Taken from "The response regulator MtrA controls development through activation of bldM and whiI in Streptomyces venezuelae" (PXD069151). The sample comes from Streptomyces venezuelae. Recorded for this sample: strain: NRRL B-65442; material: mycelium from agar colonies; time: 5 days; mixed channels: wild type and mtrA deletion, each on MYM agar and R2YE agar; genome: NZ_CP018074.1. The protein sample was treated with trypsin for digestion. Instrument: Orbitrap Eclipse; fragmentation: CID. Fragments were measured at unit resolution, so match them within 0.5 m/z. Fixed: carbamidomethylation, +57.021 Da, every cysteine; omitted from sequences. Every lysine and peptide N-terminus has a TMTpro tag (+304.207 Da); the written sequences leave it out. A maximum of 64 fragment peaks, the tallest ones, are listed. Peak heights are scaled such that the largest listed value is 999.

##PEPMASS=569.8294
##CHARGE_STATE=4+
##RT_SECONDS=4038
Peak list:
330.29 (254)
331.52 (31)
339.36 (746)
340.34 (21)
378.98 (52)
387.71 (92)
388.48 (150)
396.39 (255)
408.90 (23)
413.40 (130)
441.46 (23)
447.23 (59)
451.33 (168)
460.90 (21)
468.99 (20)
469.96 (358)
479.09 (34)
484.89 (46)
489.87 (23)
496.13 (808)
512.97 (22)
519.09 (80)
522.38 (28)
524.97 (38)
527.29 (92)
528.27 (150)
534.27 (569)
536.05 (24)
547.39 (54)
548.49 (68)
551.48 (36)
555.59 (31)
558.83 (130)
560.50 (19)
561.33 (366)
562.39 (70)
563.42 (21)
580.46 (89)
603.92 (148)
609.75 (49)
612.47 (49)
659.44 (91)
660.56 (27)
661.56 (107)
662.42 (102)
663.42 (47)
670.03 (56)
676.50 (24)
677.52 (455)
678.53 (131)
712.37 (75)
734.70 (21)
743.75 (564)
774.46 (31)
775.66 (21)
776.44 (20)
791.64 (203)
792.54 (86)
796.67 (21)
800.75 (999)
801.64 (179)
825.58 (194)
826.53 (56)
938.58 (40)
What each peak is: {"451.33": "y1 +K", "580.46": "y2 +E", "677.52": "y3 +P", "339.36": "y3²⁺", "791.64": "y4 +N", "396.39": "y4²⁺", "612.47": "y5²⁺ +K", "670.03": "y6²⁺ +D", "712.37": "b3 +YDE", "825.58": "b4 +L", "938.58": "b5 +L", "469.96": "b5²⁺", "527.29": "b6²⁺ +D", "743.75": "b7²⁺ +K", "800.75": "b8²⁺ +N", "659.44": "y3-H2O", "678.53": "y3 iso1", "792.54": "y4 iso1", "826.53": "b4 iso1"}
Peptide matches:
- YDELLDKNPEK (99%)
Chemical formula: C84[13C]21H169N17[15N]6O31
Matched intensity: 52%
Backbone bonds with an ion: 8 of 10
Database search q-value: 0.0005
From protein: Large ribosomal subunit protein uL13 (rplM, A0A5P2AVX4)
Species: Streptomyces venezuelae